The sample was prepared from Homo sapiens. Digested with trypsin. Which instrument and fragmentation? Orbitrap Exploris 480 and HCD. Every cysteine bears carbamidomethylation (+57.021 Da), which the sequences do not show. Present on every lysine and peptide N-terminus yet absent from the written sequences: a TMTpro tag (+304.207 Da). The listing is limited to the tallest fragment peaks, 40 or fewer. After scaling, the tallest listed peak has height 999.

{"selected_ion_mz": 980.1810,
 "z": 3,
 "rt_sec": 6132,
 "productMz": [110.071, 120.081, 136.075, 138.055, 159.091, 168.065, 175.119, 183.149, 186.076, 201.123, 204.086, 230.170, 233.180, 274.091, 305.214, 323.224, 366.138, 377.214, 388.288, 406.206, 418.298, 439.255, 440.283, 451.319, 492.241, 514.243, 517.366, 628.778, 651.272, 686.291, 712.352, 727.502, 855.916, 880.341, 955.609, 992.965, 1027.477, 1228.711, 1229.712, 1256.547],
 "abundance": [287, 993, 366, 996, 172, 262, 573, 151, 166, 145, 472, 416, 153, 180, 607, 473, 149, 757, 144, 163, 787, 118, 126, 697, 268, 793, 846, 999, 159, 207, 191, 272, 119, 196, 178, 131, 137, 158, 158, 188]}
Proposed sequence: LVPLLDTGDIIIDGGN(+0.98)SEYRDTTR
How sure: secure
Lower-ranked matches: none close
PTMs: deamidation on N16
Formula: C121[13C]7H209N31[15N]2O45
Monoisotopic mass: 2937.5256 Da
Precursor error: -1.5 ppm
Explained intensity: 54%
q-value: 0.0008
Protein match: 6-phosphogluconate dehydrogenase, decarboxylating (PGD, P52209)
Protein positions: 88-111
Organism: Homo sapiens
Observed mass: 2937.521 Da
What each peak is: 628.778 is y11(2+); 517.366 is b2; 514.243 is y8(2+); 418.298 is b1; 377.214 is y3; 305.214 is whole tag; 175.119 is y1; 136.075 is imm. Y; 727.502 is b4; 492.241 is y4; 686.291 is y12(2+); 1256.547 is y11; 955.609 is b6; 406.206 is y6(2+); 1229.712 is b9 isotope; 1228.711 is b9; 1027.477 is y8; 855.916 is y15(2+); 439.255 is int. PLLD